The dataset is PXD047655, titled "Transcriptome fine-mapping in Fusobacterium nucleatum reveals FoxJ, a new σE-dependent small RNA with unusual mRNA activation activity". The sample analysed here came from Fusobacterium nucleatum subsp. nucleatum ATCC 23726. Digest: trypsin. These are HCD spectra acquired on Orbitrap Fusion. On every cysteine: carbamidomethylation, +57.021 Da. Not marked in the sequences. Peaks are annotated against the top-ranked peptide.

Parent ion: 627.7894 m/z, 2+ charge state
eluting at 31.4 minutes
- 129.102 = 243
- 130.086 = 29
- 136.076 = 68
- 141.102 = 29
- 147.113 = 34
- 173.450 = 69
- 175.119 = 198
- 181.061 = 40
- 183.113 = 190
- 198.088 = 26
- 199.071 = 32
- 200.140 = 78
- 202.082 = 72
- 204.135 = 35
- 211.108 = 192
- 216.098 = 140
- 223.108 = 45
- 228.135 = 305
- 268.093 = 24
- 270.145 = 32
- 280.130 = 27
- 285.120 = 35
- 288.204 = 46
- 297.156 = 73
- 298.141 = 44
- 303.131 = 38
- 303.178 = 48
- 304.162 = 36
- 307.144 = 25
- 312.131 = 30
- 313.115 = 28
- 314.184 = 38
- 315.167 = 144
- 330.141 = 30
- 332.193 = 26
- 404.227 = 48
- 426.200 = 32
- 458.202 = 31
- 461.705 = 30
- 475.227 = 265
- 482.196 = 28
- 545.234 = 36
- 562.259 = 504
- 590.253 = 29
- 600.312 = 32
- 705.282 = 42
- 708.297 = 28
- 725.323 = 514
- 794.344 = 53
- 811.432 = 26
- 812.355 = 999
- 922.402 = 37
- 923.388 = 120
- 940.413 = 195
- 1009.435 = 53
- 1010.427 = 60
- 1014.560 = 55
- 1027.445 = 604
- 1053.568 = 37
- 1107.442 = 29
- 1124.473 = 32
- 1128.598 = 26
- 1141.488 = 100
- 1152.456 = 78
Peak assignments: 175.119 y1 +R; 304.162 y2 +E; 475.227 y4 +GN; 562.259 y5 +S; 725.323 y6 +Y; 812.355 y7 +S; 940.413 y8 +Q; 1027.445 y9 +S; 1141.488 y10 +N; 228.135 b2 +LN; 315.167 b3 +S; 458.202 y4-NH3; 545.234 y5-NH3; 708.297 y6-NH3; 794.344 y7-H2O; 922.402 y8-H2O; 923.388 y8-NH3; 461.705 y8-H2O 2+; 1009.435 y9-H2O; 1010.427 y9-NH3; 211.108 b2-NH3; 297.156 b3-H2O; 298.141 b3-NH3; 426.200 b4-NH3; 200.140 a2; 198.088 int(SQ-H2O); 202.082 int(NS); 216.098 int(SQ); 285.120 int(SQS-H2O); 303.131 int(SQS); 312.131 int(NSQ-H2O); 330.141 int(NSQ); 136.076 immonium Y
Rank 1: LNSQSYSGNER
Estimated probability: 0.99
Error: +0.5 ppm
Intensity explained: 77%
Bond coverage: 9 of 10
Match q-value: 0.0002
Protein: ABC transporter, substrate-binding protein, family 5 (oppA2, D5RBS0)
Location: 45-55
Organism: Fusobacterium nucleatum
Measured neutral mass: 1253.564 Da
Order taken from the database: G8-N9